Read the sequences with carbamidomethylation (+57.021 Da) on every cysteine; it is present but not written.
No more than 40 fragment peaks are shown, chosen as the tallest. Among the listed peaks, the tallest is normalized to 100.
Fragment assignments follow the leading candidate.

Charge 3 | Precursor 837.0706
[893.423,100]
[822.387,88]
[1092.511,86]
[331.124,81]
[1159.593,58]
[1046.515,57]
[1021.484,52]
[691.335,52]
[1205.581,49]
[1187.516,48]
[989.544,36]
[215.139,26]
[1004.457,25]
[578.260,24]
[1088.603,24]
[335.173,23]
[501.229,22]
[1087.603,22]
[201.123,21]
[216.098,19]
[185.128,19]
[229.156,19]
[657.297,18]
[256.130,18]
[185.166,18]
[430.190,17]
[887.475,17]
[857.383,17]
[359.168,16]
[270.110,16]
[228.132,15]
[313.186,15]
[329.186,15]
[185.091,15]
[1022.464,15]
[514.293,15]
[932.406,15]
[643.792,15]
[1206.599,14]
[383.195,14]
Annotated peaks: 335.17 (y3 +GMK), 691.34 (y6 +VNE(me)), 822.39 (y7 +M), 893.42 (y8 +A), 1021.48 (y9 +Q), 1092.51 (y10 +A), 1205.58 (y11 +L), 216.10 (b2 +TN), 331.12 (b3 +D), 430.19 (b4 +V), 501.23 (b5 +A), 932.41 (b10), 1004.46 (y9-NH3), 1187.52 (b13-H2O), 185.13 (int(LA)), 201.12 (int(TV)), 228.13 (int(VAG)), 313.19 (int(LAQ))
Ranking:
1. TNDVAGDGTTTATVLAQAMVNE(me)GMK (prob. 45%)
Neutral mass: 2508.190 Da

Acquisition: Recorded for this sample: organism: human gut metagenome; material: feces; clinical group: healthy; extract: protein fraction from sequential DNA/RNA/protein extraction, in-gel tryptic digest. The protease here was trypsin. The data come from Q Exactive HF.